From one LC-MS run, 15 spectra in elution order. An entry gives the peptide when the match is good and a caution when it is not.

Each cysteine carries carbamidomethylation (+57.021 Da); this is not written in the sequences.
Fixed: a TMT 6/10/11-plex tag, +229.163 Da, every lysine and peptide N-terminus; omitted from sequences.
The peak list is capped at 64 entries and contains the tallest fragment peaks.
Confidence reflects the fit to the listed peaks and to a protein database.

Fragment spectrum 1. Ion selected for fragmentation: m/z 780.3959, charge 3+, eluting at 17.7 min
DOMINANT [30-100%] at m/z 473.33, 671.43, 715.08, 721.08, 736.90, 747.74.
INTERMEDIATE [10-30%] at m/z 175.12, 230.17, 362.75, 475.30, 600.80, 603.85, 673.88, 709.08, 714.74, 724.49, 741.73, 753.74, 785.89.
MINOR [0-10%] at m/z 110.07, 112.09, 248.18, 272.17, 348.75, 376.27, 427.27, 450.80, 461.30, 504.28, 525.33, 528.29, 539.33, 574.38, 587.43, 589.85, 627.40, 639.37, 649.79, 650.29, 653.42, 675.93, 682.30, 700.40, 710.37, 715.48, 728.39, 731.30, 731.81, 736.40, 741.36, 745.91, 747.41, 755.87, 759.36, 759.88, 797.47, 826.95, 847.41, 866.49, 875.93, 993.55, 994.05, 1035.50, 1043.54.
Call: KHPQQEAS[Phospho]GS[Phospho]PTPK - almost certain
Elemental formula: C87[13C]12H164N23[15N]3O34P2; Matched intensity: 39%; Bond coverage: 10 of 13; Protein's organism: Danio rerio
Ion assignments:
mz,ion
376.27,y1 +K
473.33,y2 +P
574.38,y3 +T
671.43,y4 +P
587.43,b1 +K
724.49,b2 +H
362.75,b2^2+
475.30,b4^2+ +PQ
539.33,b5^2+ +Q
603.85,b6^2+ +E
639.37,b7^2+ +A
653.42,y4-H2O
797.47,y6-H3PO4
1035.50,y8-H3PO4
759.36,y12-H3PO4^2+
673.88,b8-H3PO4^2+
785.89,b10-H3PO4^2+
747.74,parent-H3PO4^3+
110.07,imm(H)
230.17,intact tag

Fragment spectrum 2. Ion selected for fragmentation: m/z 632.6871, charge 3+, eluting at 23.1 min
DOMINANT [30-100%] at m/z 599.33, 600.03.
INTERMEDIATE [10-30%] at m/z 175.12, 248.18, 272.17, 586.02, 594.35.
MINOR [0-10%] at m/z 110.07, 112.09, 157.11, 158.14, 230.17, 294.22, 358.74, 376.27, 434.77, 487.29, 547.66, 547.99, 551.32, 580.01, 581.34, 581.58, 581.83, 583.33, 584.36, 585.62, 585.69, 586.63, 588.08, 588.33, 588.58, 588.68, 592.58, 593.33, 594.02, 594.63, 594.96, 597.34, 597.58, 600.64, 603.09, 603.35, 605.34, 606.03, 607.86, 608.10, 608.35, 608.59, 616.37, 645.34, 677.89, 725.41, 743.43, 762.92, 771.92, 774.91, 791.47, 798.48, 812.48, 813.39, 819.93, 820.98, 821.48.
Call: KEQEQLS[Phospho]ALRR - almost certain
Elemental formula: C72[13C]8H141N22[15N]2O26P; Matched intensity: 42%; Bond coverage: 6 of 10; Protein's organism: Danio rerio
Ion assignments:
mz,ion
175.12,y1 +R
294.22,b1^2+ +K
358.74,b2^2+ +E
487.29,b4^2+ +QE
551.32,b5^2+ +Q
607.86,b6^2+ +L
157.11,y1-H2O
584.36,y5-H3PO4
677.89,b8-H3PO4^2+
774.91,b9-NH3^2+
812.48,b10-H3PO4^2+
600.03,parent-H3PO4^3+
112.09,imm(R-NH3)
230.17,intact tag

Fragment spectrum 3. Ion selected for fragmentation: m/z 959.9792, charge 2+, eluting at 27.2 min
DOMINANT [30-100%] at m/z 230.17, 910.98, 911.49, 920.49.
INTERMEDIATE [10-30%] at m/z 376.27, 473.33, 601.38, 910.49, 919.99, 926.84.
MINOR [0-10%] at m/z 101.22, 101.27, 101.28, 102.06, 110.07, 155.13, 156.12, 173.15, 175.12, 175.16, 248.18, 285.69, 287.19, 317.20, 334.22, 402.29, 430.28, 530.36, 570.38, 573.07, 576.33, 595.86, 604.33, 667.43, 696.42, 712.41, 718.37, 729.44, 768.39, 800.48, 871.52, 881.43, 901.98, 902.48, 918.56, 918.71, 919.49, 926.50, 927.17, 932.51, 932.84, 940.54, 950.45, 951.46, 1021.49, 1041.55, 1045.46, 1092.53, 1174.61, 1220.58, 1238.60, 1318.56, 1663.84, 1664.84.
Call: GPGYNYS[Phospho]AAQPQK - almost certain
Elemental formula: C77[13C]8H130N19[15N]2O27P; Matched intensity: 54%; Bond coverage: 9 of 12; Protein's organism: Danio rerio
Ion assignments:
mz,ion
376.27,y1 +K
601.38,y3 +PQ
729.44,y4 +Q
800.48,y5 +A
871.52,y6 +A
287.19,b1 +G
604.33,b4 +PGY
718.37,b5 +N
881.43,b6 +Y
1318.56,b10
712.41,y4-NH3
940.54,y7-H3PO4
950.45,b7-H3PO4
1021.49,b8-H3PO4
1092.53,b9-H3PO4
1220.58,b10-H3PO4
576.33,a4
910.98,parent-H3PO4^2+
951.46,parent-NH3^2+
230.17,intact tag
911.49,parent-H3PO4^2+ isotope

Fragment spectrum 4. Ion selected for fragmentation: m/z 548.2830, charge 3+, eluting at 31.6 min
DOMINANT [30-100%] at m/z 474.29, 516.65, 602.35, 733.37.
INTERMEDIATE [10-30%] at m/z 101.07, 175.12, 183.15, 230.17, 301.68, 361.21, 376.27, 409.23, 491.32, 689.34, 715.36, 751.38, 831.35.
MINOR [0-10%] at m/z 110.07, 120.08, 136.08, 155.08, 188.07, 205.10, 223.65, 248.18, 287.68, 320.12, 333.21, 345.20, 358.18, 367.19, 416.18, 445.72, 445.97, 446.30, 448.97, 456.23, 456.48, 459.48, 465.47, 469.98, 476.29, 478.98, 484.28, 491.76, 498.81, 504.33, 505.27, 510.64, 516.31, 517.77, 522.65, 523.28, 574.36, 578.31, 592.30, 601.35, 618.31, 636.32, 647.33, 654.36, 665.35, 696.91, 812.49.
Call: MIQPLPGTS[Phospho]PHR - highly likely / MIQPLPGT[Phospho]SPHR - less likely
Elemental formula: C66[13C]4H117N19[15N]O21PS; Matched intensity: 49%; Bond coverage: 6 of 11; Protein's organism: Danio rerio
Ion assignments for the leading candidate:
mz,ion
175.12,y1 +R
409.23,y3 +PH
831.35,y7
416.18,y7^2+
361.21,b1 +M
474.29,b2 +I
602.35,b3 +Q
812.49,b5 +PL
636.32,y6-H3PO4
733.37,y7-H3PO4
367.19,y7-H3PO4^2+
333.21,a1
446.30,a2
574.36,a3
155.08,int PG
101.07,imm(Q)
110.07,imm(H)
230.17,intact tag

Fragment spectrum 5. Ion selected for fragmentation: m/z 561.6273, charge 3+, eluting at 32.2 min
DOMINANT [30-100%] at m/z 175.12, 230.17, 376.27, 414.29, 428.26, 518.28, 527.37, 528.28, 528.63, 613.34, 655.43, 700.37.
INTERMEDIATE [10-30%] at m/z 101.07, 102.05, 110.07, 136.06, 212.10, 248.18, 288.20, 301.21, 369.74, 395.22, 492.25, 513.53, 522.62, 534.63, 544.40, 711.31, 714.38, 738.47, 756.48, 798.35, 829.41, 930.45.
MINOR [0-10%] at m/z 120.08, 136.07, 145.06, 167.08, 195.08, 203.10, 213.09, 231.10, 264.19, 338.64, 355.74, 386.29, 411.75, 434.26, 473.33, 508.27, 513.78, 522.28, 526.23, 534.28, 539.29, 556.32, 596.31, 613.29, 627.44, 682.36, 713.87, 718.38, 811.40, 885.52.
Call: ALLQTESGQGT[Phospho]LR - almost certain
Elemental formula: C65[13C]4H121N19[15N]O26P; Matched intensity: 55%; Bond coverage: 10 of 12; Protein's organism: Danio rerio
Ion assignments:
mz,ion
175.12,y1 +R
288.20,y2 +L
526.23,y4 +GT[Phospho]
711.31,y6 +GQ
798.35,y7 +S
301.21,b1 +A
414.29,b2 +L
527.37,b3 +L
655.43,b4 +Q
756.48,b5 +T
885.52,b6 +E
428.26,y4-H3PO4
556.32,y5-H3PO4
613.34,y6-H3PO4
700.37,y7-H3PO4
829.41,y8-H3PO4
930.45,y9-H3PO4
738.47,b5-H2O
386.29,a2
627.44,a4
145.06,int SG
203.10,int TE-CO
213.09,int TE-H2O
231.10,int TE
101.07,imm(Q)
102.05,imm(E)
230.17,intact tag

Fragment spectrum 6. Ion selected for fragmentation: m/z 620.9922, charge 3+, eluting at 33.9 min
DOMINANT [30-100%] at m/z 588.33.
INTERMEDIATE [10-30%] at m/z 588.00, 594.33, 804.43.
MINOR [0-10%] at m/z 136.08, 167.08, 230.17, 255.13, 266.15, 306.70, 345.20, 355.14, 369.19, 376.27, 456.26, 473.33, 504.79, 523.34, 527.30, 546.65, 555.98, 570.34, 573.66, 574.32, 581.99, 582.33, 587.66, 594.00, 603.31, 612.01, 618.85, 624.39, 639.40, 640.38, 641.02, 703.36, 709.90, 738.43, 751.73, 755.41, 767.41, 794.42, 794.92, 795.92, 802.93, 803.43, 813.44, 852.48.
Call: DLS[Phospho]LDRNNTFK - almost certain
Elemental formula: C72[13C]8H132N19[15N]2O27P; Matched intensity: 60%; Bond coverage: 8 of 10; Protein's organism: Danio rerio
Ion assignments:
mz,ion
376.27,y1 +K
523.34,y2 +F
624.39,y3 +T
738.43,y4 +N
852.48,y5 +N
504.79,y6^2+ +R
618.85,y8^2+ +LD
345.20,b1 +D
709.90,y10-H3PO4^2+
527.30,b3-H3PO4
640.38,b4-H3PO4
755.41,b5-H3PO4
456.26,b6-H3PO4^2+
588.33,parent-H3PO4^3+
230.17,intact tag

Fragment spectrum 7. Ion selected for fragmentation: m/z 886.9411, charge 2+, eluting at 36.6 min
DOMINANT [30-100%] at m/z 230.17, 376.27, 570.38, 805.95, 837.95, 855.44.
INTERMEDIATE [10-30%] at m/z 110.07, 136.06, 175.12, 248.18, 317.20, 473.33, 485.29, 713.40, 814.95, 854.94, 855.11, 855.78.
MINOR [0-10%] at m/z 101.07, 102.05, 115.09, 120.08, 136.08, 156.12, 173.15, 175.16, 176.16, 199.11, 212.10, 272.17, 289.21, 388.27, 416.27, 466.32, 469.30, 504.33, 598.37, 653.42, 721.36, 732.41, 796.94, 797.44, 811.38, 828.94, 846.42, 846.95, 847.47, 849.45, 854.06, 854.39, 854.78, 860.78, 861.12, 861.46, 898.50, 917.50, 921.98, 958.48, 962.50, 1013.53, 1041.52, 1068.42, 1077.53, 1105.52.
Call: SVS[Phospho]LDMNM[Oxidation]PPK - highly likely / SVS[Phospho]LDM[Oxidation]NMPPK - less likely
Elemental formula: C67[13C]8H128N15[15N]2O25PS2; Matched intensity: 44%; Bond coverage: 7 of 10; Protein's organism: Danio rerio
Ion assignments for the leading candidate:
mz,ion
376.27,y1 +K
473.33,y2 +P
570.38,y3 +P
962.50,y6 +MNM[Oxidation]
1077.53,y7 +D
317.20,b1 +S
416.27,b2 +V
811.38,b5 +S[Phospho]LD
653.42,y4-CH4SO
898.50,y6-CH4SO
1013.53,y7-CH4SO
485.29,b3-H3PO4
598.37,b4-H3PO4
713.40,b5-H3PO4
958.48,b7-H3PO4
1105.52,b8-H3PO4
289.21,a1
388.27,a2
837.95,parent-H3PO4^2+
854.94,parent-CH4SO^2+
230.17,intact tag

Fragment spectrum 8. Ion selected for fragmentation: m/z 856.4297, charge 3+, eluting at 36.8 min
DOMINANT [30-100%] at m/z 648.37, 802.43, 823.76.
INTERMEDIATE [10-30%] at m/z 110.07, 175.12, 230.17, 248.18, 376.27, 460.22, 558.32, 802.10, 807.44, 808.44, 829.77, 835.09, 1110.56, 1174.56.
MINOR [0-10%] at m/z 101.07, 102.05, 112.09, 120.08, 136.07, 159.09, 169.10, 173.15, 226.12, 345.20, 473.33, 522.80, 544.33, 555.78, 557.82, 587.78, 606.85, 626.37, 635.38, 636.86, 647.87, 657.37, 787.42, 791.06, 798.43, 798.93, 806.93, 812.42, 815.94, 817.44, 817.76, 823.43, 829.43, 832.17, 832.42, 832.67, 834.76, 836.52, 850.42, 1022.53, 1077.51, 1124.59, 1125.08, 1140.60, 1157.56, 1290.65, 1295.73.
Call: DDGLGKAPT[Phospho]PPVSQAWM[Oxidation]SR - highly likely
Elemental formula: C103[13C]8H178N27[15N]2O36PS; Matched intensity: 53%; Bond coverage: 8 of 18; Protein's organism: Danio rerio
Ion assignments:
mz,ion
175.12,y1 +R
1077.51,y9
1174.56,y10 +P
587.78,y10^2+
345.20,b1 +D
460.22,b2 +D
522.80,b6^2+
558.32,b7^2+ +A
606.85,b8^2+ +P
1110.56,y10-CH4SO
555.78,y10-CH4SO^2+
1295.73,b9-H3PO4
648.37,b9-H3PO4^2+
823.76,parent-H3PO4^3+
835.09,parent-CH4SO^3+
850.42,parent-H2O^3+
169.10,int AP
101.07,imm(Q)
112.09,imm(R-NH3)
159.09,imm(W)
230.17,intact tag

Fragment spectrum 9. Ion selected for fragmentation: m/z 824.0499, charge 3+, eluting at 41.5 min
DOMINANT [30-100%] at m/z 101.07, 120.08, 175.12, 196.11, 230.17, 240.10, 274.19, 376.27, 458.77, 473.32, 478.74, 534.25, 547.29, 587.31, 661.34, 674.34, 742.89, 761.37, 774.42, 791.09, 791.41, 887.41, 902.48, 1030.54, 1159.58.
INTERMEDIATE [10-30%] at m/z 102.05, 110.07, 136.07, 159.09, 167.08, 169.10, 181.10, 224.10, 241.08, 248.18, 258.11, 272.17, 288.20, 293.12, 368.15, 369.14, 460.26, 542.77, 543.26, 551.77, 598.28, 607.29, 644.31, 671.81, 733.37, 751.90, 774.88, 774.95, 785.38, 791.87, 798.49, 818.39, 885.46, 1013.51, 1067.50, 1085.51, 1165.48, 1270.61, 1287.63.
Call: GWNSSGS[Phospho]PTQEQQLNSWVR - almost certain
Elemental formula: C100[13C]4H158N30[15N]O37P; Matched intensity: 56%; Bond coverage: 14 of 18; Protein's organism: Danio rerio
Ion assignments:
mz,ion
175.12,y1 +R
274.19,y2 +V
460.26,y3 +W
547.29,y4 +S
661.34,y5 +N
774.42,y6 +L
902.48,y7 +Q
1030.54,y8 +Q
1159.58,y9 +E
1287.63,y10 +Q
587.31,b3 +GWN
674.34,b4 +S
761.37,b5 +S
818.39,b6 +G
644.31,y5-NH3
885.46,y7-NH3
1013.51,y8-NH3
1270.61,y10-NH3
887.41,b7-H3PO4
1085.51,b9-H3PO4
1165.48,b9-H2O
733.37,a5
240.10,int QE-H2O
258.11,int QE
101.07,imm(Q)
102.05,imm(E)
159.09,imm(W)
230.17,intact tag

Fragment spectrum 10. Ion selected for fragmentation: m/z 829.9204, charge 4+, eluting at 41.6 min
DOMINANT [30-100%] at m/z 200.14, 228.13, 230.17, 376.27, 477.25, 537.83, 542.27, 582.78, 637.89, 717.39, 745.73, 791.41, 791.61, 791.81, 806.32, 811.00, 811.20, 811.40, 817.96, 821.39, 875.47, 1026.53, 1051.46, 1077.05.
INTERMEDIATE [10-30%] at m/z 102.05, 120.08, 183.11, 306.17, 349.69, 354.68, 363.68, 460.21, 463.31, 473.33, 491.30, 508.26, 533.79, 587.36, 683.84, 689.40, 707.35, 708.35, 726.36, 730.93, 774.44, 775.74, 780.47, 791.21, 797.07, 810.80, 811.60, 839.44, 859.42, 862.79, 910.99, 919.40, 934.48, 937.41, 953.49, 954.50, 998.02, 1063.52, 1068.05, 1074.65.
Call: DAGS[Phospho]PSLNITGSSADSSWTVKPEDK - almost certain
Elemental formula: C131[13C]12H230N32[15N]3O52P; Matched intensity: 56%; Bond coverage: 17 of 24; Protein's organism: Danio rerio
Ion assignments:
mz,ion
376.27,y1 +K
491.30,y2 +D
717.39,y4 +PE
1074.65,y5 +K
537.83,y5^2+
587.36,y6^2+ +V
637.89,y7^2+ +T
730.93,y8^2+ +W
774.44,y9^2+ +S
817.96,y10^2+ +S
875.47,y11^2+ +D
910.99,y12^2+ +A
954.50,y13^2+ +S
998.02,y14^2+ +S
1026.53,y15^2+ +G
1077.05,y16^2+ +T
937.41,b7
1051.46,b8 +N
1068.05,y16-H2O^2+
542.27,b4-H3PO4
726.36,b6-H3PO4
806.32,b6-H2O
839.44,b7-H3PO4
919.40,b7-H2O
953.49,b8-H3PO4
200.14,int LN-CO
228.13,int LN
102.05,imm(E)
230.17,intact tag

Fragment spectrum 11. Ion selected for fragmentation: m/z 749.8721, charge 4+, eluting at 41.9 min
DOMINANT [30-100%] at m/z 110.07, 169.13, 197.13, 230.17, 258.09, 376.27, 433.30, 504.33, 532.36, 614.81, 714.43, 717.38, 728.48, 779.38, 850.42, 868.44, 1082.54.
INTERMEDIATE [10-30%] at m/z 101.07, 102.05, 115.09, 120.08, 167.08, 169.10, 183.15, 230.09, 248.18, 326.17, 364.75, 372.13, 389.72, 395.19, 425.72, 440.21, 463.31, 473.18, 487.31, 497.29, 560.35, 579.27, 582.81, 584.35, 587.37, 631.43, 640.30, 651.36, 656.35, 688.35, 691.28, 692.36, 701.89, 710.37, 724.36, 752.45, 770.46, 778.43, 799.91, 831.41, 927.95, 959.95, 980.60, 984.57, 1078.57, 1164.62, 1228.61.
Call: S[Phospho]VTISAPIPCNTAFPTDHPAM[Oxidation]SK - more likely than not / SVT[Phospho]ISAPIPCNTAFPTDHPAM[Oxidation]SK - less likely
Protein's organism: Danio rerio
Ion assignments for the leading candidate:
mz,ion
376.27,y1 +K
463.31,y2 +S
778.43,y5 +PAM[Oxidation]
389.72,y5^2+
1228.61,y9
614.81,y9^2+
688.35,y10^2+ +F
831.41,y13^2+ +NTA
959.95,y15^2+ +PC
640.30,y15^3+
710.37,b4
868.44,b6 +SA
1078.57,b8 +PI
714.43,y5-CH4SO
1164.62,y9-CH4SO
582.81,y9-CH4SO^2+
656.35,y10-CH4SO^2+
927.95,y15-CH4SO^2+
579.27,b3-H2O
692.36,b4-H2O
779.38,b5-H2O
770.46,b6-H3PO4
850.42,b6-H2O
980.60,b8-H3PO4
372.13,int PCN
473.18,int PCNT
691.28,int PCNTAF
110.07,imm(H)
120.08,imm(F)
230.17,intact tag

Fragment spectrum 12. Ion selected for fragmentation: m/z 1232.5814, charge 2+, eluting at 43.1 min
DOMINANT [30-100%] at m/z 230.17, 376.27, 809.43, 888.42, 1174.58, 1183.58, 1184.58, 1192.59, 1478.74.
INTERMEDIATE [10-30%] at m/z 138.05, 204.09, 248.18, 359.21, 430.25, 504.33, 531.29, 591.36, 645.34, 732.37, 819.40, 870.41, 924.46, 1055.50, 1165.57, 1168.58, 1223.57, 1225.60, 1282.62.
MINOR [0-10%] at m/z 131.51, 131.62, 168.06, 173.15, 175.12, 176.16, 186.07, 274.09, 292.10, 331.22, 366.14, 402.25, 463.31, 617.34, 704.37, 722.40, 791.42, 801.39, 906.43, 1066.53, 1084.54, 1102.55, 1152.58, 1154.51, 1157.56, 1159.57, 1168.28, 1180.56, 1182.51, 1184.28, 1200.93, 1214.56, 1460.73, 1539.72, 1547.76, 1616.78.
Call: EATNSSS[Phospho]PVGGLMDSMSQK - almost certain
Elemental formula: C92[13C]8H169N24[15N]2O39PS2; Matched intensity: 60%; Bond coverage: 17 of 18; Protein's organism: Danio rerio
Ion assignments:
mz,ion
376.27,y1 +K
504.33,y2 +Q
591.36,y3 +S
722.40,y4 +M
809.43,y5 +S
924.46,y6 +D
1055.50,y7 +M
1168.58,y8 +L
1225.60,y9 +G
1282.62,y10 +G
1478.74,y12 +PV
359.21,b1 +E
430.25,b2 +A
531.29,b3 +T
645.34,b4 +N
732.37,b5 +S
819.40,b6 +S
1182.51,b9 +S[Phospho]PV
791.42,y5-H2O
1460.73,y12-H2O
1547.76,y13-H3PO4
801.39,b6-H2O
888.42,b7-H3PO4
1084.54,b9-H3PO4
331.22,a1
402.25,a2
617.34,a4
704.37,a5
1183.58,parent-H3PO4^2+
1223.57,parent-H2O^2+
230.17,intact tag

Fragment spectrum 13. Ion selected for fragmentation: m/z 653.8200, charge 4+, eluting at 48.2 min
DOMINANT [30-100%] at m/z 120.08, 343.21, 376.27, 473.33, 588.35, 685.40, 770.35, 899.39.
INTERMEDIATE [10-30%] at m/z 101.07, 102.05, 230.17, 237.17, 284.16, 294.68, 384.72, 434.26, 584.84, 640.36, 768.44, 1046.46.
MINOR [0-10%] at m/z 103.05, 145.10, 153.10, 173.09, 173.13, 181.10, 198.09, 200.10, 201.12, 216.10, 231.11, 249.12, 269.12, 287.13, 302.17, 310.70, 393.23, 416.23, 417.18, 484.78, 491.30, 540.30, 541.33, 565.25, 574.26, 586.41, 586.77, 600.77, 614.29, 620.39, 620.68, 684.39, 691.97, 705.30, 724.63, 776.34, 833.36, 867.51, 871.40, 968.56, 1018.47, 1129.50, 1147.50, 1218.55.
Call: YFDDEFTAQSITVT[Phospho]PPDK - almost certain
Elemental formula: C110[13C]8H177N22[15N]2O40P; Matched intensity: 76%; Bond coverage: 11 of 17; Protein's organism: Danio rerio
Ion assignments:
mz,ion
376.27,y1 +K
491.30,y2 +D
588.35,y3 +P
294.68,y3^2+
685.40,y4 +P
343.21,y4^2+
393.23,b1 +Y
540.30,b2 +F
770.35,b4 +DD
899.39,b5 +E
1046.46,b6 +F
1147.50,b7 +T
1218.55,b8 +A
768.44,y5-H3PO4
384.72,y5-H3PO4^2+
867.51,y6-H3PO4
434.26,y6-H3PO4^2+
968.56,y7-H3PO4
484.78,y7-H3PO4^2+
541.33,y8-H3PO4^2+
584.84,y9-H3PO4^2+
684.39,y11-H3PO4^2+
1129.50,b7-H2O
871.40,a5
1018.47,a6
145.10,int TA-CO
173.09,int TA
173.13,int SI-CO
198.09,int QS-H2O
200.10,int AQ
201.12,int SI
216.10,int QS
231.11,int FT-H2O
249.12,int FT
269.12,int AQS-H2O
284.16,int SIT-H2O
287.13,int AQS
302.17,int SIT
101.07,imm(Q)
102.05,imm(E)
120.08,imm(F)
230.17,intact tag

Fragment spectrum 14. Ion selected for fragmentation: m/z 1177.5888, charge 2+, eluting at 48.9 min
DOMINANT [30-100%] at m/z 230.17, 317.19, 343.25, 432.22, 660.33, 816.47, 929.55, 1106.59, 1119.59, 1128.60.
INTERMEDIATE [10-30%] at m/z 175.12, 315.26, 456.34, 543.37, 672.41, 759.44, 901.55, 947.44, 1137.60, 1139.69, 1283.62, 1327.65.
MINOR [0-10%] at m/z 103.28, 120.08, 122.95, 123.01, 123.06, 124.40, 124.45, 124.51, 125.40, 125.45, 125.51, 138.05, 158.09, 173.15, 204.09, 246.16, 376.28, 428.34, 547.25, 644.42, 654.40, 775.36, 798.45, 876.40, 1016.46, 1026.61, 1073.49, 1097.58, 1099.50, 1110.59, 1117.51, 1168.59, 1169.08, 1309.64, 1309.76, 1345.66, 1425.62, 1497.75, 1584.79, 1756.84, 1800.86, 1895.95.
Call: ILSESGLPITS[Phospho]ATDLDDAAR - highly likely
Elemental formula: C94[13C]4H166N24[15N]O39P; Matched intensity: 73%; Bond coverage: 18 of 19; Protein's organism: Danio rerio
Ion assignments:
mz,ion
175.12,y1 +R
246.16,y2 +A
317.19,y3 +A
432.22,y4 +D
547.25,y5 +D
660.33,y6 +L
775.36,y7 +D
876.40,y8 +T
947.44,y9 +A
1425.62,y13
343.25,b1 +I
456.34,b2 +L
543.37,b3 +S
672.41,b4 +E
759.44,b5 +S
816.47,b6 +G
929.55,b7 +L
1026.61,b8 +P
1139.69,b9 +I
158.09,y1-NH3
1016.46,y10-H3PO4
1117.51,y11-H3PO4
1327.65,y13-H3PO4
1497.75,y15-H3PO4
1584.79,y16-H3PO4
1800.86,y18-H3PO4
654.40,b4-H2O
798.45,b6-H2O
1309.76,b11-H3PO4
315.26,a1
428.34,a2
644.42,a4
901.55,a7
1128.60,parent-H3PO4^2+
1168.59,parent-H2O^2+
1169.08,parent-NH3^2+
230.17,intact tag

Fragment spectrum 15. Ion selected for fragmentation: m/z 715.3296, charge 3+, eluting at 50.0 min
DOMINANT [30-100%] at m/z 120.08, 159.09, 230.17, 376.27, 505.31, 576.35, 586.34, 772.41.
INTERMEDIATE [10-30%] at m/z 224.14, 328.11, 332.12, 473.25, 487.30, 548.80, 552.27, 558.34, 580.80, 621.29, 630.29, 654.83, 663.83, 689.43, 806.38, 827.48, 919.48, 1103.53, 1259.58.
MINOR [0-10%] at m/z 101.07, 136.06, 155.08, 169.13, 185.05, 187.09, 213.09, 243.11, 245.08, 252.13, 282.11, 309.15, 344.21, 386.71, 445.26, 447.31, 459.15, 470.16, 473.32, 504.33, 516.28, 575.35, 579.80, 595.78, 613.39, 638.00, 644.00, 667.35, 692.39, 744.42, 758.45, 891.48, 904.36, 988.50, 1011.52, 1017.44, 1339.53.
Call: NELWFS[Phospho]DSS[Phospho]LAEK - highly likely / NELWFS[Phospho]DS[Phospho]SLAEK - less likely / NELWFSDS[Phospho]S[Phospho]LAEK - less likely
Elemental formula: C84[13C]8H142N18[15N]2O34P2; Matched intensity: 64%; Bond coverage: 9 of 12; Protein's organism: Danio rerio
Ion assignments for the leading candidate:
mz,ion
376.27,y1 +K
505.31,y2 +E
576.35,y3 +A
689.43,y4 +L
344.21,b1 +N
473.25,b2 +E
586.34,b3 +L
772.41,b4 +W
919.48,b5 +F
487.30,y2-H2O
758.45,y5-H3PO4
988.50,b6-H3PO4
1103.53,b7-H3PO4
445.26,a2
558.34,a3
744.42,a4
120.08,imm(F)
159.09,imm(W)
230.17,intact tag

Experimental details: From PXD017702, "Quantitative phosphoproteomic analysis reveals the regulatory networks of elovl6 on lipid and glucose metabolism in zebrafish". Species sampled: Danio rerio. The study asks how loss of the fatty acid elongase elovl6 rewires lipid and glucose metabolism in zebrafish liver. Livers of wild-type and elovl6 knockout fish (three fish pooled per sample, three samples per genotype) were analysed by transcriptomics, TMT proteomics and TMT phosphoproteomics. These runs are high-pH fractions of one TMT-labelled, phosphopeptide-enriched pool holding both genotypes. Experimental condition: material: liver; extract: IMAC phosphopeptide enrichment; tmt mix: wild type and elovl6 knockout livers. Protein digestion was performed with trypsin. The spectra come from Q Exactive Plus, and fragmentation was by HCD.